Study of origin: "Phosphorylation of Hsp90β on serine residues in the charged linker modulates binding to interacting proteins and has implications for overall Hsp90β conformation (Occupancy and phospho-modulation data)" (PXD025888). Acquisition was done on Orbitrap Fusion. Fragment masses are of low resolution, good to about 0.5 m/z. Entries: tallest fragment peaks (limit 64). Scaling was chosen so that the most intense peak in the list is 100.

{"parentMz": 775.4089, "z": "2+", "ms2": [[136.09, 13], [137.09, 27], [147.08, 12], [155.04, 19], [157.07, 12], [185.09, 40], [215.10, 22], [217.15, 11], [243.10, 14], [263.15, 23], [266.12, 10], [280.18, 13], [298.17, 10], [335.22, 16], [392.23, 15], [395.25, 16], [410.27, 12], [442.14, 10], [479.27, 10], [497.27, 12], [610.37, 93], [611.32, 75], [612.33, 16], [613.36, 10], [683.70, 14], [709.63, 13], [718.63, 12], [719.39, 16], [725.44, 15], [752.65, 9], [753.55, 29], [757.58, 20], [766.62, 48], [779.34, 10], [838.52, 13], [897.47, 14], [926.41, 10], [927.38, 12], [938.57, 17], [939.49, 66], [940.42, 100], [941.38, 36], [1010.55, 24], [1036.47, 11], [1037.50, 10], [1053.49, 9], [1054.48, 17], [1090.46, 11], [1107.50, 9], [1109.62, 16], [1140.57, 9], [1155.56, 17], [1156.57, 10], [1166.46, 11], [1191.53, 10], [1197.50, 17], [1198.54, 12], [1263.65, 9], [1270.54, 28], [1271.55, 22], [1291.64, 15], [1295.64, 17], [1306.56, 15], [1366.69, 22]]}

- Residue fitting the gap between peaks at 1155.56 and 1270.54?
  A residue mass of 115.03, that of aspartate (D), matches the observed gap of 114.98.

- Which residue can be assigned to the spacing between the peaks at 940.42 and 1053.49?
  Here the gap is 113.07, a match for leucine or isoleucine (L/I) with its residue mass of 113.08.

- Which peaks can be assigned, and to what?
  940.42 b8 | 610.37 y6 | 939.49 y9 | 766.62 parent-H2O++ | 185.09 y1 | 941.38 b8 isotope | 1270.54 y12 | 263.15 b2-NH3 | 1271.55 y12 isotope | 1155.56 y11 | 1197.50 b11 | 1054.48 y10 | 335.22 y3-H2O | 395.25 b3 | 392.23 y4-H2O | 725.44 y7 | 838.52 y8 | 280.18 b2 | 410.27 y4 | 497.27 y5 | 1198.54 b11 isotope | 1036.47 b9-NH3 or y10-H2O | 1156.57 y11 isotope | 479.27 y5-H2O or b4-NH3 | 1140.57 b10 | 1053.49 b9

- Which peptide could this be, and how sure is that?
  LR[+10.0083]DTDTLDLSGPAR[+10.0083], probability 0.99

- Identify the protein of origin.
  Pre-mRNA-splicing factor ATP-dependent RNA helicase DHX16 (DHX16, O60231), residues 47 to 60.

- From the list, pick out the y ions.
  y1, y4, y5, y6, y7, y8, y9, y10, y11 and y12.

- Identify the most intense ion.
  Ion b8 is the peak at m/z 940.42: the first 8 residues (LRDTDTLD), charge 1+.